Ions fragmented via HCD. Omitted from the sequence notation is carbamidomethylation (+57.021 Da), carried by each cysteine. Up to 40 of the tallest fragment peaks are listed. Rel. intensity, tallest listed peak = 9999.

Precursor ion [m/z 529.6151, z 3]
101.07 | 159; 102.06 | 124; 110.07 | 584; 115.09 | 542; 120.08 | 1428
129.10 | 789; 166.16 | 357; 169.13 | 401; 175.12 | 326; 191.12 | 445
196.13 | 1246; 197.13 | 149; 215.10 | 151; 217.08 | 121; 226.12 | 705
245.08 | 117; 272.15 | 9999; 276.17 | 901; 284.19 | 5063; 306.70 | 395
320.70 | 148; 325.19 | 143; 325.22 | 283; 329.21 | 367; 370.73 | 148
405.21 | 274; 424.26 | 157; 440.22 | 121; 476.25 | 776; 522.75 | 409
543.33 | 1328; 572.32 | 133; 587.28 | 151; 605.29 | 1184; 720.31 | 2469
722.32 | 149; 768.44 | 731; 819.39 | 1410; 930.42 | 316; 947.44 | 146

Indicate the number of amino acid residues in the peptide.
A total of 14 residues.

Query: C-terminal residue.
The residue is arginine (R).

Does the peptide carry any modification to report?
No, none.

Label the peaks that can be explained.
720.31 (y6); 120.08 (imm F); 819.39 (y7); 543.33 (b5); 605.29 (y5); 276.17 (y2); 476.25 (y4); 768.44 (b7); 191.12 (a2); 522.75 (y9(2+)); 175.12 (y1); 930.42 (y8-17); 325.22 (internal KPV); 405.21 (y3); 101.07 (imm Q); 424.26 (internal VPQV); 587.28 (y5-18); 320.70 (b6(2+)); 947.44 (y8); 325.19 (internal VPQ); 102.06 (imm E); 440.22 (internal PQVD)

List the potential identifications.
FAKPVPQVDEAETR (very likely, 90%)

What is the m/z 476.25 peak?
That's y4 at m/z 476.25, in other words the last 4 residues (AETR), charge 1+.